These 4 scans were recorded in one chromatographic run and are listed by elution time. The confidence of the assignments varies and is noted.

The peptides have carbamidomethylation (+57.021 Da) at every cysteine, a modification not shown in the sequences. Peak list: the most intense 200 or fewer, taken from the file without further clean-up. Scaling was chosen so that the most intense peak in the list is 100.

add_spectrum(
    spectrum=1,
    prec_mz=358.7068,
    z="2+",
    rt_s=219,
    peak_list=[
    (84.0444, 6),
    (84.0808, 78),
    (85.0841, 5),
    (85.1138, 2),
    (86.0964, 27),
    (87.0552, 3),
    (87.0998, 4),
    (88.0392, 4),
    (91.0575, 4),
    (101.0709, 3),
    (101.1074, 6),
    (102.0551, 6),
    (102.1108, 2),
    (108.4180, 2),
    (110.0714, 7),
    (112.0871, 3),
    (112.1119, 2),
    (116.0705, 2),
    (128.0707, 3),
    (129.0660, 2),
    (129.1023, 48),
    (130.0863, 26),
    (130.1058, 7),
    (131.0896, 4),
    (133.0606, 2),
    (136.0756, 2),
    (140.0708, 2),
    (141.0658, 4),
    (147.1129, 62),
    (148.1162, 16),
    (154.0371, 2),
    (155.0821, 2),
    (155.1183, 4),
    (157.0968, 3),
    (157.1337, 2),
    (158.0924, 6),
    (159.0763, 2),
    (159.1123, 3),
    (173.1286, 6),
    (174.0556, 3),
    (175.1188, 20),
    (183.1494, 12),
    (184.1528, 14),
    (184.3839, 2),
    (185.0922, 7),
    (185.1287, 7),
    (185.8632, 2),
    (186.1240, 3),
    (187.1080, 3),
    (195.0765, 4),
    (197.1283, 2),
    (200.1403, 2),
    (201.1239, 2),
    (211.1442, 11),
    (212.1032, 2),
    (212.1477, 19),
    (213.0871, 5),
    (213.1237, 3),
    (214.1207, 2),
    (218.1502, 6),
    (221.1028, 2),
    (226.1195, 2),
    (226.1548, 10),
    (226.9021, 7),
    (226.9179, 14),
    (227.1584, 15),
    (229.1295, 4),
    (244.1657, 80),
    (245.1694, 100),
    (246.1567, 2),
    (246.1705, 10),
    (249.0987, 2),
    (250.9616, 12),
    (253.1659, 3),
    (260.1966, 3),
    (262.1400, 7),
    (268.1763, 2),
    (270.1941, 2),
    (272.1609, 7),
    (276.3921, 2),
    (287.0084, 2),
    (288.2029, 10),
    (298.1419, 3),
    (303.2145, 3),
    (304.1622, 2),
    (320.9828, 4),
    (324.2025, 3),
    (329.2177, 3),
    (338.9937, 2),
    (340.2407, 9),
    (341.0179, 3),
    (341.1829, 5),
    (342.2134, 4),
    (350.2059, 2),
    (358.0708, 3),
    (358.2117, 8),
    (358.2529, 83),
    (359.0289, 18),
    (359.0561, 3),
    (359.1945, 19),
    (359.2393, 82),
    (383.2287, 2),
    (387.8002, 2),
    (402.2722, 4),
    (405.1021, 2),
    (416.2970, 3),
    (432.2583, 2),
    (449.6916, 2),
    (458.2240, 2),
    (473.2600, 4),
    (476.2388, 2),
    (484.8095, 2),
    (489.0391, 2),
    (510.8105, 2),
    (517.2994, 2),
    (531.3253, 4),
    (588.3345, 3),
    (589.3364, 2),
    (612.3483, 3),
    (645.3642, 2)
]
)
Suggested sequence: none found

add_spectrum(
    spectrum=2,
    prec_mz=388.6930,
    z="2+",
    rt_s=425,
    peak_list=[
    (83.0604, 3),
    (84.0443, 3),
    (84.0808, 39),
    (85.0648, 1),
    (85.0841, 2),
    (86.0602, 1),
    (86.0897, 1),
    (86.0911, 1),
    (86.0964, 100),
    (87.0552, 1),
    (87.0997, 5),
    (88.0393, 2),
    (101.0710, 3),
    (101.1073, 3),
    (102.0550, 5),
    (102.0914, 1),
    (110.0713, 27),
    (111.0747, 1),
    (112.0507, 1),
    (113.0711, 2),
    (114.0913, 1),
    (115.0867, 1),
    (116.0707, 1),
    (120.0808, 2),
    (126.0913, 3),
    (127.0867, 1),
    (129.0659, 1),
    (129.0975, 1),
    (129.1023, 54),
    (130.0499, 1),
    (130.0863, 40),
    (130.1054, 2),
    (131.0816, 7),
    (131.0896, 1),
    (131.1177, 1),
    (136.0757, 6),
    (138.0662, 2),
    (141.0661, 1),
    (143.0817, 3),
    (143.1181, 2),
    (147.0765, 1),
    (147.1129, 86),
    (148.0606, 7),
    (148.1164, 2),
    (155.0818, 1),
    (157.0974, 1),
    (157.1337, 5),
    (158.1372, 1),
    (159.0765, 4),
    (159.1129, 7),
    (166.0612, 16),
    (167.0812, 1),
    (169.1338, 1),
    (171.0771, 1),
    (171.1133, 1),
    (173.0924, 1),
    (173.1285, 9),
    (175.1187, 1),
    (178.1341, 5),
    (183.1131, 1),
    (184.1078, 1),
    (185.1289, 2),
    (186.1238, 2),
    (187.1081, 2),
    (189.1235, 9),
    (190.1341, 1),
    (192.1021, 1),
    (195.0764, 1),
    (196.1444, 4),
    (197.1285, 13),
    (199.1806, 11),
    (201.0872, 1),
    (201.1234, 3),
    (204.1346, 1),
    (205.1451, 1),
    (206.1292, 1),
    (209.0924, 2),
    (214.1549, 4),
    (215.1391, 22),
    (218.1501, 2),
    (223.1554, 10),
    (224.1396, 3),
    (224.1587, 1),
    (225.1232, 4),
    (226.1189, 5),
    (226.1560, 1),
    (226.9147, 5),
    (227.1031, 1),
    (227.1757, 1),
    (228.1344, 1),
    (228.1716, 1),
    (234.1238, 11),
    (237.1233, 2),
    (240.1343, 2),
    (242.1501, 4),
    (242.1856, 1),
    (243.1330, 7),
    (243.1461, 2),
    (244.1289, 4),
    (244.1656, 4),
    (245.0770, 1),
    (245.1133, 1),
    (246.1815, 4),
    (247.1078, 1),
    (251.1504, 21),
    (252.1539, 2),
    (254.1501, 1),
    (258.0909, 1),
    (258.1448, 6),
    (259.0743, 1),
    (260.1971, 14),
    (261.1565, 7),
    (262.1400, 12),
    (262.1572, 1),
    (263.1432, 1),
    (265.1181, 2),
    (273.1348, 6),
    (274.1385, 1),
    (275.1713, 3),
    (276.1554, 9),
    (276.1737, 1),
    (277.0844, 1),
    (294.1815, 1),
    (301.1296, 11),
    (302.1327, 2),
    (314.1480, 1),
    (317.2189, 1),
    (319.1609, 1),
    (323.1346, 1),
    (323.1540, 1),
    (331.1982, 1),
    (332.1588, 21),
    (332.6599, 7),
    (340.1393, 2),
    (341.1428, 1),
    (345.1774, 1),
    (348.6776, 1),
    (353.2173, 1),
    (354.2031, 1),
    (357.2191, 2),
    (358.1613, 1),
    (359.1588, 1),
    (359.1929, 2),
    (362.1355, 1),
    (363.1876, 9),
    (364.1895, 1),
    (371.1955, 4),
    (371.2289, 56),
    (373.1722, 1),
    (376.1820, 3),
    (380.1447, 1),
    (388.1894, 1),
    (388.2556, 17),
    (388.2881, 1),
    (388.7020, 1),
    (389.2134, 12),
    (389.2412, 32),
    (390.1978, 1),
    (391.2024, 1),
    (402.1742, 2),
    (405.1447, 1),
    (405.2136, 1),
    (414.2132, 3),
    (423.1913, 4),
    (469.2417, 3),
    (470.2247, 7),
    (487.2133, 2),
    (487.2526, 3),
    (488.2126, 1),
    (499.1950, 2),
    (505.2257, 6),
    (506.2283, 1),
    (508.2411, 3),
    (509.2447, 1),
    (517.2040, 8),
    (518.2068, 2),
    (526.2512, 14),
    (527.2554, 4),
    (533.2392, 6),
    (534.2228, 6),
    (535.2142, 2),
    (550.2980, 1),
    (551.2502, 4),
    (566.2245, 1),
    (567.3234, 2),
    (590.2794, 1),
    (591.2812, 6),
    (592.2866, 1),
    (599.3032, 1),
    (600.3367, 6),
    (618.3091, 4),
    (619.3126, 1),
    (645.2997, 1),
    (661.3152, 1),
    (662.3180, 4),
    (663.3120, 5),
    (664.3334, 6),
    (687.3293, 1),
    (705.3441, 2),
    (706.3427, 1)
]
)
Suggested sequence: not identified

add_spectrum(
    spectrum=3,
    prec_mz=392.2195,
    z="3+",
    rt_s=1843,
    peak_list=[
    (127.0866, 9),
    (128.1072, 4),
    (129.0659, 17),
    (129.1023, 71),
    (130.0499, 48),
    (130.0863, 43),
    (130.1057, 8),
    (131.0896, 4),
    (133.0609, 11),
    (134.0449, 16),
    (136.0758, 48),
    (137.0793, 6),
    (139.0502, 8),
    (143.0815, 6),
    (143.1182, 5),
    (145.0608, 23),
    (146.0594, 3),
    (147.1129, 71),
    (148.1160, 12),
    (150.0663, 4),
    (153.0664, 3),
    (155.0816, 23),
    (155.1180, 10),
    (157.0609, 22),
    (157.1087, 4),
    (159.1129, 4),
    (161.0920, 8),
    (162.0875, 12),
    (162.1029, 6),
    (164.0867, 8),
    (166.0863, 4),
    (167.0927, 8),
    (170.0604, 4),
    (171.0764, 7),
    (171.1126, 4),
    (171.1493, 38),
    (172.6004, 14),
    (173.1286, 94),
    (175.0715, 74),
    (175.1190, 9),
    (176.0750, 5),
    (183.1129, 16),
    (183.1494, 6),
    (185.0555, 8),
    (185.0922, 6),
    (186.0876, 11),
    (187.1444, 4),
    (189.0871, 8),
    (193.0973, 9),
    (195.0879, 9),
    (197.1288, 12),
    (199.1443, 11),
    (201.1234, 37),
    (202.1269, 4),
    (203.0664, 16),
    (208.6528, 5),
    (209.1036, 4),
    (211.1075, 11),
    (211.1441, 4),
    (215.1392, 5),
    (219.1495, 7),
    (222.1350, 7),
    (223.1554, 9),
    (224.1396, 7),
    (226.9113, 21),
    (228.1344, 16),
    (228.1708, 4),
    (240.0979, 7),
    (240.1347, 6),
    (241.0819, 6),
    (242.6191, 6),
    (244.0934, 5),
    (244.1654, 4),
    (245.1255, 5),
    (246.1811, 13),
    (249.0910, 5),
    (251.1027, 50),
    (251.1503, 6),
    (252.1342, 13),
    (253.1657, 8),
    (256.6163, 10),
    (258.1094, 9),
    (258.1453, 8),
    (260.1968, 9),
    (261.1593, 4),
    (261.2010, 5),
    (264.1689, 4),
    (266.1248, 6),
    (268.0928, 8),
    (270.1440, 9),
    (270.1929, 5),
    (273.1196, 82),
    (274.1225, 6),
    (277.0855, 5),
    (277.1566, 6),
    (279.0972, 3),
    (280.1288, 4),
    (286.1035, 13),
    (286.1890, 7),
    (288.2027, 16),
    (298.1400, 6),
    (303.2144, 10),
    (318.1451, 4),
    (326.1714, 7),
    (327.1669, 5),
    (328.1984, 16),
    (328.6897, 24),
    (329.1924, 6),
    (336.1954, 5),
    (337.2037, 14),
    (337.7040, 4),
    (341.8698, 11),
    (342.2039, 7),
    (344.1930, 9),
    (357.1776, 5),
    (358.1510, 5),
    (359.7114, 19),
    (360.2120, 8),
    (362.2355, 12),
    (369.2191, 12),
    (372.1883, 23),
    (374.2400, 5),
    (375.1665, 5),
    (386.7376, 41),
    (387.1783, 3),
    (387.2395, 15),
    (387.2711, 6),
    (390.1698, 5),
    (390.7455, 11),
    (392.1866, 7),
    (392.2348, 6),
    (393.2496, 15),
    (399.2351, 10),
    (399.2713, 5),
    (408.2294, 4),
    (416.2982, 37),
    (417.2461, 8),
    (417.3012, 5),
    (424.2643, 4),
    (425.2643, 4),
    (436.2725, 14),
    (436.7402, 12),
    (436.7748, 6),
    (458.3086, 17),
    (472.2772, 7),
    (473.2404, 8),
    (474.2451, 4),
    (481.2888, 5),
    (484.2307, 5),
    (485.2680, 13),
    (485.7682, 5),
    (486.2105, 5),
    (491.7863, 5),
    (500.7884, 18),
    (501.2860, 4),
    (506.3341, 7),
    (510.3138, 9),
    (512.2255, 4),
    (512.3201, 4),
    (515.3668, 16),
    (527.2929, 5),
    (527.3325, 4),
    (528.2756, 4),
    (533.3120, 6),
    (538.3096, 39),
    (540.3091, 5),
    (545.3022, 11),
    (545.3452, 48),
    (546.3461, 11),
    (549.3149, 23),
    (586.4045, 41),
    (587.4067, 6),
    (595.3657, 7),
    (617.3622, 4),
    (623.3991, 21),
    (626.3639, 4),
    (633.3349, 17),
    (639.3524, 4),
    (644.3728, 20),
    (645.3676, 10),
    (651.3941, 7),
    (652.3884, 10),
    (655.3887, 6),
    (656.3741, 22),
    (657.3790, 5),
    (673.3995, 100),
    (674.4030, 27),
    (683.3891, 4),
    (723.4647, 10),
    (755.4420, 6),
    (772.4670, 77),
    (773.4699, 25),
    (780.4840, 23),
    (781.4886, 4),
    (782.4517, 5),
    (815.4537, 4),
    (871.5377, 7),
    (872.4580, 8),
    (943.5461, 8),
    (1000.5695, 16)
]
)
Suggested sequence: no peptide assigned

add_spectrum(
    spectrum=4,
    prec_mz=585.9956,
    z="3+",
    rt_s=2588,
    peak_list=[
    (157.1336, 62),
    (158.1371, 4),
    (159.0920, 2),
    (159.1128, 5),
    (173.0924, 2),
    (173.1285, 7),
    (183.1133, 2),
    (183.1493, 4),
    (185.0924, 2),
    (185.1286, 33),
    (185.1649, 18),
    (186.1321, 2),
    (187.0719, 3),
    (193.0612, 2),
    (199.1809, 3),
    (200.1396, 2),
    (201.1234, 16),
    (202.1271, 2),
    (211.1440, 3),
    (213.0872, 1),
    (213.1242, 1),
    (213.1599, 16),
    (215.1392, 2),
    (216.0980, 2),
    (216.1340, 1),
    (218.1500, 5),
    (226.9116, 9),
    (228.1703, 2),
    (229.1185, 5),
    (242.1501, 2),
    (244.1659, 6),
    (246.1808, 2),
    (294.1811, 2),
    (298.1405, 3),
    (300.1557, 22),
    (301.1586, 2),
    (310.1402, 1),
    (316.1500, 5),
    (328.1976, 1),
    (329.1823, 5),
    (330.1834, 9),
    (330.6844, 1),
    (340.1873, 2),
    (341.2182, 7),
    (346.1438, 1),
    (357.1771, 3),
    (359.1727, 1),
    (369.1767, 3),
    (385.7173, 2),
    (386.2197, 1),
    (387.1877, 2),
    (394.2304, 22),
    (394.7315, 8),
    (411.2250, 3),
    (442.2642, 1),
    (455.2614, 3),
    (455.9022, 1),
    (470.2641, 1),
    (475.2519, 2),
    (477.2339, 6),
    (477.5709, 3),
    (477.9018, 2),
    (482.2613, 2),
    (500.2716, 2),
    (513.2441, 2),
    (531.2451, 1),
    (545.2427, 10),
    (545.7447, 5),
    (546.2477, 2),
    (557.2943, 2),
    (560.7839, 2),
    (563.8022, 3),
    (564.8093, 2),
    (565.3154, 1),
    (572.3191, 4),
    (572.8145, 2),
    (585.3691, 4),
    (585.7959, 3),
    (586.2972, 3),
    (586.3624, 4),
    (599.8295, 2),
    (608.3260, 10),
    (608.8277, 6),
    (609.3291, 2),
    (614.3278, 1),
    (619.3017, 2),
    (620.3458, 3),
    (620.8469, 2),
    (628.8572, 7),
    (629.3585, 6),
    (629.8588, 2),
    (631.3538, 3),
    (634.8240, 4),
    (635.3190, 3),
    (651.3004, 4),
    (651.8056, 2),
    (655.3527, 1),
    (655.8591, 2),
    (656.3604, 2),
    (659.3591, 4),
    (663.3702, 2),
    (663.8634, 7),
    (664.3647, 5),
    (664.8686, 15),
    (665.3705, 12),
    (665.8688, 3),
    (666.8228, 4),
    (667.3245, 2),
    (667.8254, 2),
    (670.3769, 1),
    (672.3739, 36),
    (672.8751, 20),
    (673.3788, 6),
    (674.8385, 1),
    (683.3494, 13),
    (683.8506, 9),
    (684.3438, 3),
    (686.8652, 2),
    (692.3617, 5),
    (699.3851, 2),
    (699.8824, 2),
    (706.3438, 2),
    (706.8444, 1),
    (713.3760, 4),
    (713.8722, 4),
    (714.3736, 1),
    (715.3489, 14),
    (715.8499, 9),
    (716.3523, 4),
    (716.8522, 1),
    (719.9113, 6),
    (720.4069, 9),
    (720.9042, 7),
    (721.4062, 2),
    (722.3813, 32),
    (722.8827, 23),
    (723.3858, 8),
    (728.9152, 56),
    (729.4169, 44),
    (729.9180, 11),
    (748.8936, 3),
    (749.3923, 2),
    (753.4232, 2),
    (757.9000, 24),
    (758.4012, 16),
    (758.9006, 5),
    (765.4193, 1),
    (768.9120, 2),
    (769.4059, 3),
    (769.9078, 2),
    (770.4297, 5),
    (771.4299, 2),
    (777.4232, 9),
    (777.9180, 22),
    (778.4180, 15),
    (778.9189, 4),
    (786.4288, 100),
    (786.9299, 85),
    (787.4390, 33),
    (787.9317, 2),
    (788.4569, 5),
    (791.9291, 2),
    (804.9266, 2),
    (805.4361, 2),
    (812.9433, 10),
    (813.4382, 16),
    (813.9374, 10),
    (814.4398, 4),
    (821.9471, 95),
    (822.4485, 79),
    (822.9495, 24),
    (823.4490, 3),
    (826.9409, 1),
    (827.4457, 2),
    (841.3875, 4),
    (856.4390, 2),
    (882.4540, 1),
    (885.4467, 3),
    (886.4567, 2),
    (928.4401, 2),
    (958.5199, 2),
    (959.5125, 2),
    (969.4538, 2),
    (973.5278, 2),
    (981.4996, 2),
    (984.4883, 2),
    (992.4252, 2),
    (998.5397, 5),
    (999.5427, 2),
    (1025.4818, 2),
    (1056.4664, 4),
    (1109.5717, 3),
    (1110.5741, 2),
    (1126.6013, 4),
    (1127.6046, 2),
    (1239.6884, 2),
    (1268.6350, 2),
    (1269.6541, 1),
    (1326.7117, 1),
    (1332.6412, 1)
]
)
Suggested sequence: LADLSLQIDRREQAK
Confidence in the match: 0.99
Modified residues: none; Matched intensity: 64%; Backbone bonds with an ion: 10 of 14; Order not shown by the fragments: Q7-D9, E12-Q13, A14-K15
Peak labels: 218.1500 -> y2 | 475.2519 -> y4 | 631.3538 -> y5 | 394.2304 -> y6++ | 572.3191 -> y9++ | 628.8572 -> y10++ | 672.3739 -> y11++ | 728.9152 -> y12++ | 786.4288 -> y13++ | 821.9471 -> y14++ | 185.1286 -> b2 | 300.1557 -> b3 | 500.2716 -> b5 | 200.1396 -> y2-H2O | 201.1234 -> y2-NH3 | 328.1976 -> y3-H2O | 329.1823 -> y3-NH3 | 614.3278 -> y5-NH3 | 770.4297 -> y6-NH3 | 385.7173 -> y6-NH3++ | 885.4467 -> y7-NH3 | 998.5397 -> y8-NH3 | 1126.6013 -> y9-NH3 | 563.8022 -> y9-NH3++ | 1239.6884 -> y10-NH3 | 620.3458 -> y10-NH3++ | 1326.7117 -> y11-NH3 | 663.3702 -> y11-H2O++ | 663.8634 -> y11-NH3++ | 719.9113 -> y12-H2O++ | 720.4069 -> y12-NH3++ | 777.4232 -> y13-H2O++ | 777.9180 -> y13-NH3++ | 812.9433 -> y14-H2O++ | 813.4382 -> y14-NH3++ | 482.2613 -> b5-H2O | 157.1336 -> a2 | 187.0719 -> internal AD | 229.1185 -> internal DL | 242.1501 -> internal LQ | 298.1405 -> internal DLS-H2O | 316.1500 -> internal DLS | 357.1771 -> internal QID | 387.1877 -> internal ADLS | 442.2642 -> internal LSLQ | 470.2641 -> internal LQID | 158.1371 -> a2 13C | 186.1321 -> b2 13C | 202.1271 -> y2-NH3 13C | 301.1586 -> b3 13C | 386.2197 -> y6-NH3++ 13C | 394.7315 -> y6++ 13C | 620.8469 -> y10-NH3++ 13C | 629.3585 -> y10++ 13C | 629.8588 -> y10++ 13C2 | 664.3647 -> y11-NH3++ 13C | 672.8751 -> y11++ 13C | 673.3788 -> y11++ 13C2 | 720.9042 -> y12-NH3++ 13C | 721.4062 -> y12-NH3++ 13C2 | 729.4169 -> y12++ 13C | 729.9180 -> y12++ 13C2 | 771.4299 -> y6-NH3 13C | 778.4180 -> y13-NH3++ 13C | 778.9189 -> y13-NH3++ 13C2 | 786.9299 -> y13++ 13C | 813.9374 -> y14-NH3++ 13C | 814.4398 -> y14-NH3++ 13C2 | 822.4485 -> y14++ 13C | 822.9495 -> y14++ 13C2 | 823.4490 -> y14++ 13C3 | 886.4567 -> y7-NH3 13C | 999.5427 -> y8-NH3 13C | 1127.6046 -> y9-NH3 13C

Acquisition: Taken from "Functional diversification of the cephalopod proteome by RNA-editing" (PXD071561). Sampled organism(s): Doryteuthis pealeii. Multi-protease digestion; acetyl-lysine, ADP-ribosylation remnant (snake venom phosphodiesterase) and ubiquitin remnant enrichments with matching abundance runs; LC-MS/MS on an Orbitrap Exploris 480. For digestion, trypsin was used. Fragmentation by HCD; spectra measured on Orbitrap Exploris 480.